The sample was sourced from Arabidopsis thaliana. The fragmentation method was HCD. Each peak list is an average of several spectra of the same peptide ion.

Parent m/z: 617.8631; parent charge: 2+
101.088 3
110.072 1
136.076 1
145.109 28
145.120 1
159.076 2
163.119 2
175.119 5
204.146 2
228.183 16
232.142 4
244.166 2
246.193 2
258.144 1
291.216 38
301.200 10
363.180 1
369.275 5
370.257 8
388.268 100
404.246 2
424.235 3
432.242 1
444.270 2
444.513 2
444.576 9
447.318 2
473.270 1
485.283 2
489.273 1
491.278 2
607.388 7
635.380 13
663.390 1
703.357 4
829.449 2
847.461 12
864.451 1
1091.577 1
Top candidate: [iTRAQ4plex]-SMK[iTRAQ4plex]PDPK[iTRAQ4plex], 0.99
Calculated monoisotopic mass: 1233.7117 Da
Backbone bonds with an ion: 5 of 6
Assignments: y2 388.268, y1 291.216, whole tag 145.109, b3 635.380, b5 847.461, y2-H2O 370.257, a3 607.388, b1 232.142, b5²⁺ 424.235, y3-H2O 485.283, a1 204.146, b5-H2O 829.449, int MK[iTRAQ4plex] 404.246, b2 363.180